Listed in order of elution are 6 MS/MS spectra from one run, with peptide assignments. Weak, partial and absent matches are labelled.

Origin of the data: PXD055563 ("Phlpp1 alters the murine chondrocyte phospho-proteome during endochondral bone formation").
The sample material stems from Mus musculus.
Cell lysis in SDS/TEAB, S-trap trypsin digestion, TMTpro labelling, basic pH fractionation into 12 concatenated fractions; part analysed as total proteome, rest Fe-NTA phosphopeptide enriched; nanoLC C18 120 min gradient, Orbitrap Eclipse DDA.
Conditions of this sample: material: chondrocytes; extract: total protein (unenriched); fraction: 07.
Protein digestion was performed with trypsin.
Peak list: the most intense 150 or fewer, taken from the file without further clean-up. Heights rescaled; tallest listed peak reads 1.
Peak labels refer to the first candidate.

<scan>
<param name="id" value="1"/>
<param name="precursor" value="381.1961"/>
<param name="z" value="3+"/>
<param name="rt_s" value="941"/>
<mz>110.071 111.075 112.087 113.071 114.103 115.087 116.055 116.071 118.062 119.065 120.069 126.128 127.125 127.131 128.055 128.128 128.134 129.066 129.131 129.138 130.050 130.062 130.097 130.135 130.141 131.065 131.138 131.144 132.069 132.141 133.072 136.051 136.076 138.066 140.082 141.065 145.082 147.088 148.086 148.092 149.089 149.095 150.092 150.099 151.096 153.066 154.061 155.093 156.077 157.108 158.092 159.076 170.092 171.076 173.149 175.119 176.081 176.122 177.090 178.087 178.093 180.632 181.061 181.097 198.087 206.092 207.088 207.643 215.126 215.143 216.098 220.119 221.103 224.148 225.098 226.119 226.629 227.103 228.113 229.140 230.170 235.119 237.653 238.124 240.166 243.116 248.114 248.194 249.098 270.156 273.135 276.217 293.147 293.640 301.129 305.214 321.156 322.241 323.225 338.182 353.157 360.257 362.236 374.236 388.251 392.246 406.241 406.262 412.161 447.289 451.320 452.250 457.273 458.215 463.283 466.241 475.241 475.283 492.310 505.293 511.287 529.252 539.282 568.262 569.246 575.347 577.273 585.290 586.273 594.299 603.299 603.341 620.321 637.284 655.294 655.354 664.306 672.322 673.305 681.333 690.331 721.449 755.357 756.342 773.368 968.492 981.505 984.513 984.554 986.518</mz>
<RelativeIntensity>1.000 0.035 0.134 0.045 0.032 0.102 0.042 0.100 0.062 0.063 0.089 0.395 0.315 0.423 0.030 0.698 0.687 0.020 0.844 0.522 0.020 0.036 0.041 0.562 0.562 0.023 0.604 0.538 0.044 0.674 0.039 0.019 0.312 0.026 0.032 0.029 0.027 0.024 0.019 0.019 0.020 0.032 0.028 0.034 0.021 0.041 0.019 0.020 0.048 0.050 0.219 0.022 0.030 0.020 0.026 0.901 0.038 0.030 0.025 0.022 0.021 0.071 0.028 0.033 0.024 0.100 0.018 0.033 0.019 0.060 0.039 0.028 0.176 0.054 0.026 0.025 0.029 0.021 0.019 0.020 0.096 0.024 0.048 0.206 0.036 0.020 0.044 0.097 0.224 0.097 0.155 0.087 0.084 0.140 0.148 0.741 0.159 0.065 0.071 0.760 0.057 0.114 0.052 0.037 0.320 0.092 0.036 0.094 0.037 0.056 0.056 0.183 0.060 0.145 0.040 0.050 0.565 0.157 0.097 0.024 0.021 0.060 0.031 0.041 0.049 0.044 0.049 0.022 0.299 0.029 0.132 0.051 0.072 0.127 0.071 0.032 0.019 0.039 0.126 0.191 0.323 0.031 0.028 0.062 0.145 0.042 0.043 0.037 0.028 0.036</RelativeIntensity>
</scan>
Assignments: no assignments
Interpretation: no confident match

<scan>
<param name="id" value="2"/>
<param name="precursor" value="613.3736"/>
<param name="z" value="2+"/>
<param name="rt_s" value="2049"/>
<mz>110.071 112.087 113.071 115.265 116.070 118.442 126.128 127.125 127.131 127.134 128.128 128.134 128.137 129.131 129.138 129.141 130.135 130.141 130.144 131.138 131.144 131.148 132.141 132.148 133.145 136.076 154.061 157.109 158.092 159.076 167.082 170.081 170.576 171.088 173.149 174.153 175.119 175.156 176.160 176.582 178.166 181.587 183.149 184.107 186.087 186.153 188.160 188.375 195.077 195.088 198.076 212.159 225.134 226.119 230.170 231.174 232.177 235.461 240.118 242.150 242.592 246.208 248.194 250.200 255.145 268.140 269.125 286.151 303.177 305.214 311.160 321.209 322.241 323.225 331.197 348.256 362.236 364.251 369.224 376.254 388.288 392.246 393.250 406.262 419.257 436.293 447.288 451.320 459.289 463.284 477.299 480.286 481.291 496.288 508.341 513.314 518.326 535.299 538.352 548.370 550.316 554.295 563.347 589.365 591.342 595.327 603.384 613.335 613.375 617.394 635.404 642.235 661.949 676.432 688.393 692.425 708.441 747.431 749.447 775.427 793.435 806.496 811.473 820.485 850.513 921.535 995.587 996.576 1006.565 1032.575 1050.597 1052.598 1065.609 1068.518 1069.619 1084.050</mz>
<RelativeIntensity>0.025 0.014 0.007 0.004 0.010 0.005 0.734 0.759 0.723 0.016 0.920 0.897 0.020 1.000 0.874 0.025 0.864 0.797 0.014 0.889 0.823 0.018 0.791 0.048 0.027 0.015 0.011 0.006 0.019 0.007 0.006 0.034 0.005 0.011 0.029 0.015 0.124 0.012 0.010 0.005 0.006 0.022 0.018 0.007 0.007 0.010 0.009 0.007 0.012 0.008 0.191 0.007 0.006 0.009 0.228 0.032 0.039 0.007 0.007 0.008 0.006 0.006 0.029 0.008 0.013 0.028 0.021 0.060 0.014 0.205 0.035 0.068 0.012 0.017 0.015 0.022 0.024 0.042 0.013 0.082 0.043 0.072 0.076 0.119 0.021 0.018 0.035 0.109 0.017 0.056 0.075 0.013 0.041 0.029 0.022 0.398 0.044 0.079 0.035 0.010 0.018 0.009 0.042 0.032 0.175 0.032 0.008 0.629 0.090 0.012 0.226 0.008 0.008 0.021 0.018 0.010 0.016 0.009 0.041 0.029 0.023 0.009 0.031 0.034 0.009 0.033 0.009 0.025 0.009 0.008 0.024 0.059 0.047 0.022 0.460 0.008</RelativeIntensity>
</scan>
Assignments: no assignments
Interpretation: unknown

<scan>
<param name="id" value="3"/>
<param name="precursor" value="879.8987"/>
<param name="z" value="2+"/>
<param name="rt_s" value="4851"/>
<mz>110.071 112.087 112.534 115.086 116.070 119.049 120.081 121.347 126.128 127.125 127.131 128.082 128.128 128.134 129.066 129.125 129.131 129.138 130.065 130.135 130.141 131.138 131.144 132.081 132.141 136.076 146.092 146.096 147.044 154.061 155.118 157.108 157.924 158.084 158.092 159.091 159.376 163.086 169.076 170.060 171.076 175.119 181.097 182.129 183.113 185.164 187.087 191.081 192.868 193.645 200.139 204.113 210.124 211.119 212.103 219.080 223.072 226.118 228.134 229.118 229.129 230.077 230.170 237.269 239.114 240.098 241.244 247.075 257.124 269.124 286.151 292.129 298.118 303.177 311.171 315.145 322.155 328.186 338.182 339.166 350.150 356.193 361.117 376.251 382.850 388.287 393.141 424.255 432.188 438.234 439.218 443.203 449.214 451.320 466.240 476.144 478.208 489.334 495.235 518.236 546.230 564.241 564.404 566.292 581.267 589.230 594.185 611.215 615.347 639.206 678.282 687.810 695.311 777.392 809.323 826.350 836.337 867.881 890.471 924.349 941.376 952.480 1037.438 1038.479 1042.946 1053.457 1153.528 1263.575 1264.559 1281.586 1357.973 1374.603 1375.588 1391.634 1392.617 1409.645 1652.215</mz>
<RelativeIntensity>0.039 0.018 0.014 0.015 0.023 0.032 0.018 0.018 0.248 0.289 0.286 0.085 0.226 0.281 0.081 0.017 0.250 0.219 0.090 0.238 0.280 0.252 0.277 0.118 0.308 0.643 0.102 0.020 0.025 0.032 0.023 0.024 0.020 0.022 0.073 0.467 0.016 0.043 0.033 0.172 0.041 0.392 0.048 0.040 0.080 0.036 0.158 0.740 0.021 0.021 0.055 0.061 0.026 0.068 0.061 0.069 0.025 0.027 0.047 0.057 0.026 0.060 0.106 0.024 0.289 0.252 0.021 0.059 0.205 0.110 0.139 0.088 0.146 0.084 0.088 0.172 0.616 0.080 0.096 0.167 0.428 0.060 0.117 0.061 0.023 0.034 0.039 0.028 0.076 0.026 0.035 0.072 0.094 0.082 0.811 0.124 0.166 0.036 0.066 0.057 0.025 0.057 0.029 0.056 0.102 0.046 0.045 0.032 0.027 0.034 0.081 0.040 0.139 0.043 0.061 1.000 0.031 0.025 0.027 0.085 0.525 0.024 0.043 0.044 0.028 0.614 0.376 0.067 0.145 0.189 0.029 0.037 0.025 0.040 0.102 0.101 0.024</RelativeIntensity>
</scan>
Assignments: no assignments
Interpretation: not identified

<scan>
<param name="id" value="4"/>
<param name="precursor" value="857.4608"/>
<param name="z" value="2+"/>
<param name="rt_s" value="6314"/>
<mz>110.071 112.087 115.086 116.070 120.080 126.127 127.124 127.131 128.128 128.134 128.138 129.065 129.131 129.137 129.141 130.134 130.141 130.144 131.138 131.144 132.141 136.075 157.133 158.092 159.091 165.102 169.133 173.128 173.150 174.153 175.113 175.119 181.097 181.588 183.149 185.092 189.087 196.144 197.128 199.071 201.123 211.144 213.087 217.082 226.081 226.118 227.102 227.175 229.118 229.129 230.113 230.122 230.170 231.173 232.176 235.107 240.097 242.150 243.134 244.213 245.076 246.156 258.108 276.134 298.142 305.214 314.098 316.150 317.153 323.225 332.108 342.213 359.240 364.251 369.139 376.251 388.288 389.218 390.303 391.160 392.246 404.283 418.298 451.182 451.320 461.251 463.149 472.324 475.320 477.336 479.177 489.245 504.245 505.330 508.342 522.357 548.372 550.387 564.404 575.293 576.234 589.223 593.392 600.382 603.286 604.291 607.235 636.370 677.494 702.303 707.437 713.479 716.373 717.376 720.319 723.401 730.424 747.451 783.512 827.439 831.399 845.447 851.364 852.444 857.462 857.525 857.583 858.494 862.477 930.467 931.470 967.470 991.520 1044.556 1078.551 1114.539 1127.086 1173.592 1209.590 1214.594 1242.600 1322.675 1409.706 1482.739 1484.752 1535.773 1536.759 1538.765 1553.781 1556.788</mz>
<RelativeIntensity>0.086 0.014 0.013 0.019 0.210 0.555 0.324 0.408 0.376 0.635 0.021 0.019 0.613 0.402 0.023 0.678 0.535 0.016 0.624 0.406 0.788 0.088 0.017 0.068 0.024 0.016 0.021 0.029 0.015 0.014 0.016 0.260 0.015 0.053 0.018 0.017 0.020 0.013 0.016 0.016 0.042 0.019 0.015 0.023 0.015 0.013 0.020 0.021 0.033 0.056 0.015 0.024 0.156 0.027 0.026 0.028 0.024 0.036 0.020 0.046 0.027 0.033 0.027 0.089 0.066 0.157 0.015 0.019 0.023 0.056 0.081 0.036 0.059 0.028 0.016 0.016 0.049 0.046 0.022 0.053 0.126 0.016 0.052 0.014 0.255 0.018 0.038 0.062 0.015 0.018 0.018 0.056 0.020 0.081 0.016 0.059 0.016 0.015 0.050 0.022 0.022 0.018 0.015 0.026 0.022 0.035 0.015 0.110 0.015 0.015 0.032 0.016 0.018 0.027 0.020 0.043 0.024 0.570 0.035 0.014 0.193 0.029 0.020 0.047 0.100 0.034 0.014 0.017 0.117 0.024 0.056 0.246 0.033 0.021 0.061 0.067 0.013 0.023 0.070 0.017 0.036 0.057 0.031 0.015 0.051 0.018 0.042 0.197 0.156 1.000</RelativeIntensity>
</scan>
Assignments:
175.119 → y1
852.444 → y6
967.470 → y7
1209.590 → y9
418.298 → b1
505.330 → b2
747.451 → b4
862.477 → b5
158.092 → y1-NH3
1409.706 → b9-NH3
390.303 → a1
477.336 → a2
857.462 → prec(2+)
112.087 → imm. R-NH3
136.075 → imm. Y
159.091 → imm. W
305.214 → cleaved tag
126.127 → tag reporter
127.124 → tag reporter
127.131 → tag reporter
128.128 → tag reporter
128.134 → tag reporter
128.138 → tag reporter
129.131 → tag reporter
129.137 → tag reporter
129.141 → tag reporter
130.134 → tag reporter
130.141 → tag reporter
130.144 → tag reporter
131.138 → tag reporter
131.144 → tag reporter
132.141 → tag reporter
Interpretation: (tmtpro)-LSLEDWTNYLR
Estimated confidence: uncertain
Close rivals: nothing close

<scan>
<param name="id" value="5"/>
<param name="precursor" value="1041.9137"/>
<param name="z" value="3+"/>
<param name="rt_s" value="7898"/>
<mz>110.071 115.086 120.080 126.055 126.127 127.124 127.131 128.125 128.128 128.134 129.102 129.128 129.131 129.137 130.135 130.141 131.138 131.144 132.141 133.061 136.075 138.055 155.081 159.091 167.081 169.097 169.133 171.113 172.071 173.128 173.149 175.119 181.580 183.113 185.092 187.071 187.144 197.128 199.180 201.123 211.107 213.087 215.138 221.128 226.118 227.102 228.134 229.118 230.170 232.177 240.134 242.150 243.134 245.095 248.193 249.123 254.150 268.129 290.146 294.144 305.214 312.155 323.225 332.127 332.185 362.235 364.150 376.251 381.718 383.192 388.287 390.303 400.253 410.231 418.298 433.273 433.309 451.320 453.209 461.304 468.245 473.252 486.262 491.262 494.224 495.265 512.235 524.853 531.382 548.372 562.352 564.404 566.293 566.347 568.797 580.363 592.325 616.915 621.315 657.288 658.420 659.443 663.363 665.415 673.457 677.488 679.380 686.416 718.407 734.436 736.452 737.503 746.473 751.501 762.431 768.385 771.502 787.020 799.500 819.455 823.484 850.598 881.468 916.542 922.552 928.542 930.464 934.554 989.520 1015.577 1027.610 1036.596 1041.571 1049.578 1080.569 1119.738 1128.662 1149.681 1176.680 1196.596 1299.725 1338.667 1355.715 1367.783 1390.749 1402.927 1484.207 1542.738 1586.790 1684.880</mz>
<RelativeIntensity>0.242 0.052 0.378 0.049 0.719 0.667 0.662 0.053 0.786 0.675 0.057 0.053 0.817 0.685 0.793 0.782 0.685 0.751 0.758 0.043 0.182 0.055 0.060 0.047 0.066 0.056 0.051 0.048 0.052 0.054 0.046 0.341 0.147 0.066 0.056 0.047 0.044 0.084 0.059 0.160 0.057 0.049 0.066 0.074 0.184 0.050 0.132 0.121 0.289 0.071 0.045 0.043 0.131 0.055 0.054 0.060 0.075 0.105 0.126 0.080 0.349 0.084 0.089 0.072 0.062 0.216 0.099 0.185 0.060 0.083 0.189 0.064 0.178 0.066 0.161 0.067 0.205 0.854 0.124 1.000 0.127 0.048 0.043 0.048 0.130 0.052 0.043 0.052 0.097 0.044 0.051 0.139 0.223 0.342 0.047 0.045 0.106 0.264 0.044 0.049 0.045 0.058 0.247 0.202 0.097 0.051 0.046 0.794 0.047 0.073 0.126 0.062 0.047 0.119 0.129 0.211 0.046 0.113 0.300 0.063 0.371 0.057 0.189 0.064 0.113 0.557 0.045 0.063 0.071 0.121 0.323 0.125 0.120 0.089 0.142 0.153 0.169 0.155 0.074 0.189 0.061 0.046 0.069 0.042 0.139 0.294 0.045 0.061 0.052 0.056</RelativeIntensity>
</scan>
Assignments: no assignments
Interpretation: no reliable match

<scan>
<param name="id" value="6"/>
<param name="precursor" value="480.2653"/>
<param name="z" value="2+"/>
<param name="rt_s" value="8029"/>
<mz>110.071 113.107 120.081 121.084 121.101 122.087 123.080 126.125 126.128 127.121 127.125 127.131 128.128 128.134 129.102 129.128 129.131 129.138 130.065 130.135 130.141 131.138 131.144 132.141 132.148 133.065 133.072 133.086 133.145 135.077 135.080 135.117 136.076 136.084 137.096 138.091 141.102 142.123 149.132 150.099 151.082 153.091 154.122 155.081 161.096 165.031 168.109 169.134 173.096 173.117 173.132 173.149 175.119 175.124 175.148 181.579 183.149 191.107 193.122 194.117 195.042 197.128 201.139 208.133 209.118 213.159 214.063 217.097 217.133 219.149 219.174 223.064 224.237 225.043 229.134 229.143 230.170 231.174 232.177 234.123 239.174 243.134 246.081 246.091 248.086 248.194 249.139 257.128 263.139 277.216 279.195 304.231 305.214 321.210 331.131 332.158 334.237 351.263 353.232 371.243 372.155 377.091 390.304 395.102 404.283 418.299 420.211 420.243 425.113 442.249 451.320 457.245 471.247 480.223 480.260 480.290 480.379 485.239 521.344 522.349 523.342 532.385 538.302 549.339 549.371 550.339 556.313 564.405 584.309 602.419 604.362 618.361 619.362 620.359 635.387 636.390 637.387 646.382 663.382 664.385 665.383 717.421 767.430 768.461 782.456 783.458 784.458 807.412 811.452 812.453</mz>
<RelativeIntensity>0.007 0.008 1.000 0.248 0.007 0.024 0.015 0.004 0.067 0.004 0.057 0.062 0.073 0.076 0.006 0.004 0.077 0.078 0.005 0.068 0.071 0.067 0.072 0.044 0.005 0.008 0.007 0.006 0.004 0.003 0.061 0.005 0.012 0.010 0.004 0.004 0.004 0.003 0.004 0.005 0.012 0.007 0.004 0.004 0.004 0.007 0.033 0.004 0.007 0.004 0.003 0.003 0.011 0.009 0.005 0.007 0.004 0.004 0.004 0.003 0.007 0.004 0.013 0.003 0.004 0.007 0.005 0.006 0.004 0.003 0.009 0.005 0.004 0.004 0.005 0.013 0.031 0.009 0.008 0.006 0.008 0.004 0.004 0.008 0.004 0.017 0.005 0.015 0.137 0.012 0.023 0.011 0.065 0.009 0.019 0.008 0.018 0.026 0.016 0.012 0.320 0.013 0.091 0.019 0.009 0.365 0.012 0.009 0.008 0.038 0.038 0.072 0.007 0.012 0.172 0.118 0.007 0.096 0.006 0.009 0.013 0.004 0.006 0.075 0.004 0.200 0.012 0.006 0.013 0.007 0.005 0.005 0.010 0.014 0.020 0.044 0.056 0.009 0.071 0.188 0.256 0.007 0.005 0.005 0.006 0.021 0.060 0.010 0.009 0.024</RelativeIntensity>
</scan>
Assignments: no assignments
Interpretation: no peptide assigned